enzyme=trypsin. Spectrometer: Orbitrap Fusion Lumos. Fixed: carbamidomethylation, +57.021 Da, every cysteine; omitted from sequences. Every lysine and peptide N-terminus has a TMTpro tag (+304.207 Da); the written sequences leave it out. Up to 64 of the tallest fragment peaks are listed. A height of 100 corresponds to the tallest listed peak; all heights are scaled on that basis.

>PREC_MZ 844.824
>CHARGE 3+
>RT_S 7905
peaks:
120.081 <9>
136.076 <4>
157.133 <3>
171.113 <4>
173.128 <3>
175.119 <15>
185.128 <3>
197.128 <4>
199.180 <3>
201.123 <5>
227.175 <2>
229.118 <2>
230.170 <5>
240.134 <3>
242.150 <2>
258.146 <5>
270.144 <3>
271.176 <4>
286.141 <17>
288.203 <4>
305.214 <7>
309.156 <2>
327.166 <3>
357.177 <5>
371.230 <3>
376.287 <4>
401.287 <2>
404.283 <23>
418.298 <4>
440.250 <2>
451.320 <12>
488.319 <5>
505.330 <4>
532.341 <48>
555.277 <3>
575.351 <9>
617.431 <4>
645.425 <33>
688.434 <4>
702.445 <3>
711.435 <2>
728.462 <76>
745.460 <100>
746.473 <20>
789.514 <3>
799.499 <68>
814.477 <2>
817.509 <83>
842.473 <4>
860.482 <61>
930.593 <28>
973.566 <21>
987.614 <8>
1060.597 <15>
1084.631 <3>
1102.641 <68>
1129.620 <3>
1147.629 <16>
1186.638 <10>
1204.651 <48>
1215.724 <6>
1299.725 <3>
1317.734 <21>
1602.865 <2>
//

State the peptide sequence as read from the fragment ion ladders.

A neutral mass of 2531.450 Da follows from the precursor at m/z 844.824 with charge 3+.

y ladder, starting at 19.018 for water plus a proton, read from the C-terminus:
y1 175.119: +156.101 = R
y2 288.203: +113.084 = L/I
y3 401.287: +113.084 = L/I
y4 488.319: +87.032 = S
y5 575.351: +87.032 = S
y6 688.434: +113.083 = L/I
y7 745.460: +57.026 = G
y8 860.482: +115.022 = maybe D
y9 973.566: +113.084 = L/I
y10 1060.597: +87.031 = S
y11 1147.629: +87.032 = S
y12 1204.651: +57.022 = G
y13 1317.734: +113.083 = L/I
y? 1602.865: +285.131 = a gap that may be E + R, or V + W (this step gives no order)
Subtract the last y ion from the whole peptide (MH+): 929.59 = a gap, not read here

With a proton (1.007) as the starting point, the b ladder from the N-terminus reads:
b1 404.283: +403.276 = V with the terminal +304.21
b2 532.341: +128.058 = Q
b3 645.425: +113.084 = L/I
b4 746.473: +101.048 = T
b5 817.509: +71.036 = A
b6 930.593: +113.084 = L/I
b7 987.614: +57.021 = G
b8 1102.641: +115.027 = D
b9 1215.724: +113.083 = L/I

What the steps support is VQLTALGDLLGSSL<115.022>GLSSLLR; they leave the rest open. Mass does not tell L from I, so L stands for either.

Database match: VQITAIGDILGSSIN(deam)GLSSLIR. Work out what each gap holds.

115.022: N(deam), 115.027 by calculation
The peptide's calculated mass is 2531.450 Da.

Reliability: 0.99
Assignments: 175.119 [y1] | 288.203 [y2] | 401.287 [y3] | 488.319 [y4] | 575.351 [y5] | 688.434 [y6] | 745.460 [y7] | 860.482 [y8] | 973.566 [y9] | 1060.597 [y10] | 1147.629 [y11] | 1204.651 [y12] | 1317.734 [y13] | 1602.865 [y16] | 404.283 [b1] | 532.341 [b2] | 645.425 [b3] | 746.473 [b4] | 817.509 [b5] | 930.593 [b6] | 987.614 [b7] | 1102.641 [b8] | 1215.724 [b9] | 271.176 [y2-NH3] | 842.473 [y8-H2O] | 1129.620 [y11-H2O] | 1186.638 [y12-H2O] | 1299.725 [y13-H2O] | 728.462 [b4-H2O] | 799.499 [b5-H2O] | 1084.631 [b8-H2O] | 376.287 [a1] | 617.431 [a3] | 789.514 [a5] | 157.133 [int AI-CO] | 171.113 [int IG] | 173.128 [int SI-CO] | 185.128 [int AI] | 199.180 [int IL-CO] | 201.123 [int SI] | 227.175 [int IL] | 229.118 [int DI] | 240.134 [int LGS-H2O] | 242.150 [int QI] | 258.146 [int LGS] | 286.141 [int IGD] | 357.177 [int AIGD] | 371.230 [int ILGS] | 305.214 [tag ion]